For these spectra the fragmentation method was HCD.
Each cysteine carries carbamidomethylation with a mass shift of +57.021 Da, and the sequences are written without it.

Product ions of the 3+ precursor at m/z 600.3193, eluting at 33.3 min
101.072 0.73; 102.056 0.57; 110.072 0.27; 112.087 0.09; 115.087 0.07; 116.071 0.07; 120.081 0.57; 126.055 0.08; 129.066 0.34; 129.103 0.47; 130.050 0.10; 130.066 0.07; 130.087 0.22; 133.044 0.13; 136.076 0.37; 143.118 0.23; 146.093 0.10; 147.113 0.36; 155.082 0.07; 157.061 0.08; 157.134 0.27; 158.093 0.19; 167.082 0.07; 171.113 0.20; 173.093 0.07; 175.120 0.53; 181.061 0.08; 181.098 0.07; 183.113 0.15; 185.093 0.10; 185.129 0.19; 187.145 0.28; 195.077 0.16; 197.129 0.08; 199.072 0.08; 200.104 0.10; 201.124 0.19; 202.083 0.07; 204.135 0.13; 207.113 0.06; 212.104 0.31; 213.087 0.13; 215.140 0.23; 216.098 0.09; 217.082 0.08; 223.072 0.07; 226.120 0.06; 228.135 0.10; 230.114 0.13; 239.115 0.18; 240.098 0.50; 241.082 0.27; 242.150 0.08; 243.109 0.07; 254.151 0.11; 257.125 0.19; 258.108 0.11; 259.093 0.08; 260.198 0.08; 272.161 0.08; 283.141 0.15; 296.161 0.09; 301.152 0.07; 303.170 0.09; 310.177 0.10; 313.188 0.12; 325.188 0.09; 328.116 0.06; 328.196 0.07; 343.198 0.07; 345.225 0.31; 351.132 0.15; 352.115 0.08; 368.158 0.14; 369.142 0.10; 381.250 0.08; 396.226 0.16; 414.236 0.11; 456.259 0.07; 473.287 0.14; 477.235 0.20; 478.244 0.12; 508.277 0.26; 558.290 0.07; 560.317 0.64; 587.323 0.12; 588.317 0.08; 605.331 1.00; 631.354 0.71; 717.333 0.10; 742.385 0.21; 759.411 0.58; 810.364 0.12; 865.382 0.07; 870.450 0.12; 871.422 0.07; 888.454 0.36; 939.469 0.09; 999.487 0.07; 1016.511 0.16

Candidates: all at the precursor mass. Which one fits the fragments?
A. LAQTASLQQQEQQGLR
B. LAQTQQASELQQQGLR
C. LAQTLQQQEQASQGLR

C; LAQTLQQQEQASQGLR.

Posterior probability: 99%
Matched peaks:
175.120 → y1
345.225 → y3
473.287 → y4
560.317 → y5
631.354 → y6
759.411 → y7
888.454 → y8
1016.511 → y9
185.129 → b2
313.188 → b3
414.236 → b4
158.093 → y1-17
328.196 → y3-17
456.259 → y4-17
742.385 → y7-17
870.450 → y8-18
871.422 → y8-17
999.487 → y9-17
296.161 → b3-17
396.226 → b4-18
157.134 → a2
283.141 → internal-AQT-18
301.152 → internal-AQT
325.188 → internal-QTL-18
343.198 → internal-QTL
101.072 → immonium Q
102.056 → immonium E
112.087 → immonium R-17